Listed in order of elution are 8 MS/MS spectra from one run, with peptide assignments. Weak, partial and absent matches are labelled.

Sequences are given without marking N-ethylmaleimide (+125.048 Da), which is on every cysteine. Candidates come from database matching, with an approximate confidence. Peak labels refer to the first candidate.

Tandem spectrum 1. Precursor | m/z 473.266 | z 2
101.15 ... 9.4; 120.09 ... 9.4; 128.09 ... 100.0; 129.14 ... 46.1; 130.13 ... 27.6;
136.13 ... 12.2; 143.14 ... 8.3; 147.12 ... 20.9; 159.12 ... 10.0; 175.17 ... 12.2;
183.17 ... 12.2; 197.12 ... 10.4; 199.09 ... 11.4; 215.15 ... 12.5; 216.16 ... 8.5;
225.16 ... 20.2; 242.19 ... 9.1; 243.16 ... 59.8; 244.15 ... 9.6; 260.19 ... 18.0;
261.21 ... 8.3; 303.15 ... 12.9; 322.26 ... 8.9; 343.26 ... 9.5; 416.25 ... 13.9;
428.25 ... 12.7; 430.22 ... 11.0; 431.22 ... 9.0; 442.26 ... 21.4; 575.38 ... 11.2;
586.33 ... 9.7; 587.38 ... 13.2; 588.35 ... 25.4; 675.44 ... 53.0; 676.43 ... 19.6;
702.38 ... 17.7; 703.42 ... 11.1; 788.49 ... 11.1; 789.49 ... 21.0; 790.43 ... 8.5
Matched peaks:
- 147.12: y1
- 260.19: y2
- 702.38: y6
- 242.19: y2-H2O
- 243.16: y2-NH3 or y4-H2O++
Rank 1: ENISELLK (toss-up, 60%); alternatively RSISAQQR (long shot, 10%); alternatively something else (long shot, 30%)

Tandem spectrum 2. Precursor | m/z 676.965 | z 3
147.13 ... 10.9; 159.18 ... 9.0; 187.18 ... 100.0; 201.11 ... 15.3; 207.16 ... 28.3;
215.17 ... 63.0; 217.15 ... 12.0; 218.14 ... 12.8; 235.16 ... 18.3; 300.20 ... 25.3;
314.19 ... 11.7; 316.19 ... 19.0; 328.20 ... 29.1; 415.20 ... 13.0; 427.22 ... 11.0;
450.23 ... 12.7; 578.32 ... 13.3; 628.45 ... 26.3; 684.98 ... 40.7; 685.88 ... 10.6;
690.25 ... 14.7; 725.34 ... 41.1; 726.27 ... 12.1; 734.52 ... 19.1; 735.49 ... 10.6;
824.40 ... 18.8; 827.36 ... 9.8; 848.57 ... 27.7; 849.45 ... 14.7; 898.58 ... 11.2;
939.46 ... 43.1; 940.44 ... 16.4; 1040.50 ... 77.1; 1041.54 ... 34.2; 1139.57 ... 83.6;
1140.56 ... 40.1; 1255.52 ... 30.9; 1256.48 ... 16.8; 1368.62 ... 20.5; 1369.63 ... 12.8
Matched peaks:
- 147.13: y1
- 218.14: y2
- 690.25: y5
- 827.36: y6
- 1255.52: y10
- 628.45: y10++
- 1368.62: y11
- 684.98: y11++
- 734.52: y12++
- 848.57: y13++
- 235.16: b2
- 201.11: y2-NH3
- 725.34: y12-H2O++
- 217.15: b2-H2O
- 316.19: b3-H2O
- 207.16: a2
- 1256.48: y10 M+1
- 1369.63: y11 M+1
Rank 1: FSVCVLGDQQHCDEAK (near certain, 99%)
Formula: C86H129N23O30S2 | Order taken from the database: F1-S2, G7-Q10, C12-E14

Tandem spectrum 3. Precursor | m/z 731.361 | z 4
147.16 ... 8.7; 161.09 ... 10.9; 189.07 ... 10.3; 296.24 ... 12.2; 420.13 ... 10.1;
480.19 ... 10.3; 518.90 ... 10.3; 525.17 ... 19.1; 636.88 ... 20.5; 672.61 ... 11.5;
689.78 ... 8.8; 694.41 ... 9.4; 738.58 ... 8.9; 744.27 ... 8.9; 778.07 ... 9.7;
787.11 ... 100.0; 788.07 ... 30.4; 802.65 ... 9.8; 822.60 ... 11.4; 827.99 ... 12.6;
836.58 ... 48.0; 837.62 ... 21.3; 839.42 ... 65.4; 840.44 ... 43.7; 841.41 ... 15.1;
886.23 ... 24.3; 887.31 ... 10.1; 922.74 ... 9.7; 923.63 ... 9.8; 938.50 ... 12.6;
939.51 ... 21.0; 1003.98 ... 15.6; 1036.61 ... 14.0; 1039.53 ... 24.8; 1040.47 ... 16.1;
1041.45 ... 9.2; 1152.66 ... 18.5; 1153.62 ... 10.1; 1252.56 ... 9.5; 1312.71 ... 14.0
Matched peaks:
- 147.16: y1
- 480.19: y4
- 839.42: y7
- 938.50: y8
- 1039.53: y9
- 1152.66: y10
- 636.88: b12++
- 672.61: b13++
- 787.11: b15++
- 525.17: b15+++
- 836.58: b16++
- 886.23: b17++
- 778.07: b15-H2O++
- 840.44: y7 M+1
- 1040.47: y9 M+1
- 1153.62: y10 M+1
Rank 1: M[Oxidation]KETAHSVLGSDANDVVITVPFDFGEK (very likely, 90%)
Formula: C128H200N32O44S | Species: Homo sapiens | Order taken from the database: M1-D12, N14-D15, P21-D23, F24-E26

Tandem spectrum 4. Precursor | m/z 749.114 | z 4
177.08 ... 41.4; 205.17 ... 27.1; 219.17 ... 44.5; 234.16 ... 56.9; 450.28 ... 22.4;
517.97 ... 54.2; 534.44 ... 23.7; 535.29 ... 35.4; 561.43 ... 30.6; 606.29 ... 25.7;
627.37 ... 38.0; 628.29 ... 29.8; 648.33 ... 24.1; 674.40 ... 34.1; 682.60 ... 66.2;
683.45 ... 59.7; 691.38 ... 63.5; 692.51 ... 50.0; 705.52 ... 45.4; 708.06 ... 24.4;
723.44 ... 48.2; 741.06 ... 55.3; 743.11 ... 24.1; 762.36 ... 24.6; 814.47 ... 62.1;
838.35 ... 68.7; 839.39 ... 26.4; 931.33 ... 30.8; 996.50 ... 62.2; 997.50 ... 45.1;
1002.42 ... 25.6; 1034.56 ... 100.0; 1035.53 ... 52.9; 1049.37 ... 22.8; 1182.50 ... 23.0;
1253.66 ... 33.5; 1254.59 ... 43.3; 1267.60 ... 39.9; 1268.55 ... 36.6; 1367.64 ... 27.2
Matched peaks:
- 234.16: y2
- 535.29: y4
- 606.29: y5
- 705.52: y6
- 762.36: y7
- 450.28: y8++
- 996.50: y9
- 534.44: y10++
- 1182.50: y11
- 1253.66: y12
- 627.37: y12++
- 691.38: y13++
- 741.06: y14++
- 814.47: y15++
- 1002.42: y18++
- 205.17: b2
- 1267.60: b11
- 177.08: a2
- 997.50: y9 M+1
- 1268.55: b11 M+1
Rank 1: GFIDDDKVTFEVFVQADAPHGVAWDSK (near certain, 99%)
Formula: C137H197N33O43 | Order taken from the database: G1-F2, I3-T9, F10-E11, W24-D25, S26-K27

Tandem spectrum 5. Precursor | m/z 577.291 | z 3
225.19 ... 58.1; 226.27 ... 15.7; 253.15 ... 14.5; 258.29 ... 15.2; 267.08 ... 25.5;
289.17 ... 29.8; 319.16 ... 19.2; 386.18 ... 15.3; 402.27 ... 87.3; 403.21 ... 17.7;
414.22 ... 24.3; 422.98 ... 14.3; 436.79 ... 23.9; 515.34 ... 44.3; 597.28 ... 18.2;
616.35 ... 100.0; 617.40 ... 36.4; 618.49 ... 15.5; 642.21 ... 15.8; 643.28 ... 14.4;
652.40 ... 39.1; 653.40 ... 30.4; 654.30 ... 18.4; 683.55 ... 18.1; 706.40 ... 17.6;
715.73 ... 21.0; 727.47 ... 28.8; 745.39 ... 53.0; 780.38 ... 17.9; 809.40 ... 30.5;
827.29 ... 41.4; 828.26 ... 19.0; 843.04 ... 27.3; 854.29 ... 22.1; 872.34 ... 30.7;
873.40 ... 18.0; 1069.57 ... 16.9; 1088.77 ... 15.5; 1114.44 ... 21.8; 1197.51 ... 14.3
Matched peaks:
- 289.17: y2
- 402.27: y3
- 515.34: y4
- 258.29: y4++
- 616.35: y5
- 745.39: y6
- 253.15: b3++
- 642.21: b4
- 386.18: b5++
- 872.34: b6
- 436.79: b6++
- 1114.44: b8
- 854.29: b6-H2O
- 1197.51: b9-H2O
- 403.21: y3 M+1
- 617.40: y5 M+1
- 873.40: b6 M+1
Rank 1: CYLHETLETIINR (near certain, 99%)
Formula: C76H120N20O24S | Order taken from the database: C1-L3, N12-R13

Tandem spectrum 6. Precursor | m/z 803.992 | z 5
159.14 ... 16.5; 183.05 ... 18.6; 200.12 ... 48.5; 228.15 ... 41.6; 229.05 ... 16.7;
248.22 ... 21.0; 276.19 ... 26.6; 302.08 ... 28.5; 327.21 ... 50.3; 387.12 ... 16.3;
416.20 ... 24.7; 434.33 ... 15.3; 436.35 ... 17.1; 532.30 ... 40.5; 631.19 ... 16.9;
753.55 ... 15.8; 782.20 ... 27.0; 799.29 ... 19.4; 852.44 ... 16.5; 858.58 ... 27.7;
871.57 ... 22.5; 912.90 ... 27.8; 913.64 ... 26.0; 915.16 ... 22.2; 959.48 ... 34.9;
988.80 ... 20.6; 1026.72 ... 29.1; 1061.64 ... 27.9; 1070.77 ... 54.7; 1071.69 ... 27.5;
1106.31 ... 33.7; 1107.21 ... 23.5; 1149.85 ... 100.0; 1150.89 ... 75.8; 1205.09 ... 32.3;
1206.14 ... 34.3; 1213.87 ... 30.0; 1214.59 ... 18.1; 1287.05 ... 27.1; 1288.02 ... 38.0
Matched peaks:
- 248.22: y2
- 434.33: y4
- 782.20: y13++
- 912.90: y15++
- 1070.77: y18++
- 1106.31: y19++
- 1149.85: y20++
- 1213.87: y21++
- 1287.05: y22++
- 858.58: y22+++
- 228.15: b2
- 327.21: b3
- 871.57: b8
- 436.35: b8++
- 416.20: y4-H2O
- 1061.64: y18-H2O++
- 200.12: a2
- 159.14: imm(W)
Rank 1: NLVWTSGISALDGEFQSASEVDFYIDKDMIHIADTK (very likely, 90%)
Formula: C179H271N43O60S | Order taken from the database: N1-L2, W4-I8, S9-E14, S19-V21, D22-F23, Y24-I32, A33-D34, T35-K36

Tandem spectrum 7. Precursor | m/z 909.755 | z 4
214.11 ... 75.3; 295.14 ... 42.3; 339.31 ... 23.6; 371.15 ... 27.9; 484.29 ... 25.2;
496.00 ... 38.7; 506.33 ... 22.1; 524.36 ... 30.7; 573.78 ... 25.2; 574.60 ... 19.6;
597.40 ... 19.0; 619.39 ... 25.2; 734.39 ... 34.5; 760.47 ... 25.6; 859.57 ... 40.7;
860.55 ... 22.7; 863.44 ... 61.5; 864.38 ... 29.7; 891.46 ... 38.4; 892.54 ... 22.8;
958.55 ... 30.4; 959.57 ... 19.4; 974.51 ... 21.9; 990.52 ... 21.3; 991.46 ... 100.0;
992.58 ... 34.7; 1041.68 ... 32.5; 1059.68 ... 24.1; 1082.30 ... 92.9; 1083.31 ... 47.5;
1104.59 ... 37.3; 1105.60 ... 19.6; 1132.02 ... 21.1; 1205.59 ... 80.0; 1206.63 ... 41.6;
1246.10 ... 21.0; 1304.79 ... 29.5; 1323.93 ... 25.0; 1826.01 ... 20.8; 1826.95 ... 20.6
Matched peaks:
- 506.33: y4
- 619.39: y5
- 734.39: y6
- 863.44: y7
- 991.46: y8
- 1104.59: y9
- 1205.59: y10
- 1304.79: y11
- 1082.30: y19++
- 1132.02: y20++
- 1246.10: y22++
- 1323.93: y24++
- 295.14: b2
- 891.46: b8
- 990.52: b9
- 524.36: b10++
- 573.78: b11++
- 974.51: y8-NH3
- 760.47: b7-H2O
- 864.38: y7 M+1
- 892.54: b8 M+1
- 992.58: y8 M+1
- 1105.60: y9 M+1
- 1206.63: y10 M+1
Rank 1: FM[Oxidation]PVSSLIVGVDLVPIKPLPNVVTLQEDITTER (near certain, 99%)
Formula: C165H275N39O50S | Species: Mus musculus | Order taken from the database: F1-M2, P3-I8, D12-L13, P15-V22, T30-R33

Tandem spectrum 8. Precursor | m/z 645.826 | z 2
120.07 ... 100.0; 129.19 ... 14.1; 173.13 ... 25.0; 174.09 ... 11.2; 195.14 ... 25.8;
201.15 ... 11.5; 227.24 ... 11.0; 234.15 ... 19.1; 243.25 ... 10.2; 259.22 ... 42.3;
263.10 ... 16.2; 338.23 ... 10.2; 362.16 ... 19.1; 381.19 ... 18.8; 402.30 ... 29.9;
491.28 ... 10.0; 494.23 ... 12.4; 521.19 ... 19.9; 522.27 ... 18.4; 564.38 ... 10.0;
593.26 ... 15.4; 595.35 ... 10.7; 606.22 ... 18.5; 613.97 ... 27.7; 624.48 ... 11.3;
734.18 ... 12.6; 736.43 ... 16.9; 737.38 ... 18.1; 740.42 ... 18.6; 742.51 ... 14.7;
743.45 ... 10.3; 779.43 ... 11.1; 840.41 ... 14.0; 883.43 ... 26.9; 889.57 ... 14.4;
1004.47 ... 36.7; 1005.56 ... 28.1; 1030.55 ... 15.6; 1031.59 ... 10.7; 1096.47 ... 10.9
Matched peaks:
- 234.15: y2
- 381.19: y3
- 494.23: y4
- 595.35: y5
- 742.51: y6
- 889.57: y7
- 1004.47: y8
- 402.30: b3
- 129.19: y1-H2O
- 779.43: b6-H2O
- 259.22: a2
- 521.19: a4
- 120.07: imm(F)
- 1005.56: y8 M+1
Rank 1: [Acetyl]-MLDFFTIFSK (near certain, 99%)
Formula: C63H91N11O16S | Order taken from the database: M1-L2, S9-K10

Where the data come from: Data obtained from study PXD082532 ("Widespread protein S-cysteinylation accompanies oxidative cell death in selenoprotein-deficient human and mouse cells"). Organisms in this study: Homo sapiens and Mus musculus. Recorded for this sample: extract: in-gel tryptic digest. Enzymatic digestion was performed using trypsin. The measurements used Orbitrap Fusion Lumos as the mass spectrometer and HCD for fragmentation. Expect fragment mass errors of up to 0.5 m/z.